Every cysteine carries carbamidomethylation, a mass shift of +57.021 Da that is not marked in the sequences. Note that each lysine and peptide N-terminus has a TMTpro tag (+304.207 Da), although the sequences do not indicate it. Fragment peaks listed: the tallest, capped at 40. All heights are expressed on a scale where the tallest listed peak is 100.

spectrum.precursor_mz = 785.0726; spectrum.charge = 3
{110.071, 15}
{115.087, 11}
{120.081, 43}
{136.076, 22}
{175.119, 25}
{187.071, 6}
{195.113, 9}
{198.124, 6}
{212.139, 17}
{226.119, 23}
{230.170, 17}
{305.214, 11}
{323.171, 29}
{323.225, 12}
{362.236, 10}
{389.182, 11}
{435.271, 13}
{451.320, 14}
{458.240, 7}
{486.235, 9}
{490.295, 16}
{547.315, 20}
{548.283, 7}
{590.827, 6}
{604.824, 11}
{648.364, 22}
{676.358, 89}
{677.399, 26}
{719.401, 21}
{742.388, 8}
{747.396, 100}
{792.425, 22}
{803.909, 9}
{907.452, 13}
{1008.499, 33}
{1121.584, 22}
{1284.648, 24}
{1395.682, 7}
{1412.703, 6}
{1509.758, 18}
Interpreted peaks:
175.119 → y1
435.271 → y3
677.399 → y5
792.425 → y6
907.452 → y7
1008.499 → y8
1121.584 → y9
1284.648 → y10
1412.703 → y11
1509.758 → y12
803.909 → y13 2+
362.236 → b1
490.295 → b2
547.315 → b3
676.358 → b4
747.396 → b5
1395.682 → y11-NH3
648.364 → a4
719.401 → a5
187.071 → GE internal
195.113 → PP internal
198.124 → PQ-CO internal
226.119 → PQ internal
323.171 → PPQ internal
389.182 → PQY internal
486.235 → PPQY internal
120.081 → Imm-F
136.076 → Imm-Y
305.214 → intact tag
Candidate sequences:
1) GQGEAPPQYLTDDLEFLR [high]
PTMs: only the fixed ones
Error: +1.6 ppm
Backbone bonds with an ion: 15 of 17
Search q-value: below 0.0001
Protein: Transforming acidic coiled-coil-containing protein 2 (TACC2, O95359)
Residues: 291-308
Neutral mass: 2352.196 Da

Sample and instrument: The sample was prepared from Homo sapiens. enzyme=trypsin. The measurements used Orbitrap Exploris 480 as the mass spectrometer and HCD for fragmentation.